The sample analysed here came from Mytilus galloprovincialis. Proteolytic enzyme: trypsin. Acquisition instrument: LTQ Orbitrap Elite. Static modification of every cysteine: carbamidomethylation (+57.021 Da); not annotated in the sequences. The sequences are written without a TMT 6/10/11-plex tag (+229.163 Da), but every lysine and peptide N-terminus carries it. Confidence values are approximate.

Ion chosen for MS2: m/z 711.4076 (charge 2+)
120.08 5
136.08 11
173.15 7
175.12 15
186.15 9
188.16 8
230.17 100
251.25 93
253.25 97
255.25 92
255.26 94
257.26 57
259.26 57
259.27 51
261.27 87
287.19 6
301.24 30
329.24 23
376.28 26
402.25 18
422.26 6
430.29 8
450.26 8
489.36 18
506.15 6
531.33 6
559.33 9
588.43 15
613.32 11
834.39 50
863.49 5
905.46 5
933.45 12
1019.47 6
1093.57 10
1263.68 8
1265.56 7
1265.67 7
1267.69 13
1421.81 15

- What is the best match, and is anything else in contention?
  - VTECDVLK (prob. 99%)

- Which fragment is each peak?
  cleaved tag 230.17; a1 301.24; b1 329.24; y1 376.28; b2 430.29; y2 489.36; a3 531.33; b3 559.33; y3 588.43; b5 834.39; y5 863.49; a6 905.46; b6 933.45; y7 1093.57; parent 1421.81

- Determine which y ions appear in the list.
  y1, y2, y3, y5 and y7.

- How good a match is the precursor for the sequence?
  Theoretical m/z 711.4073; mass error +0.4 ppm.

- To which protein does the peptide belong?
  RNA-binding protein 4 (MGAL_10B084481, A0A8B6FIE8), residues 33 to 40.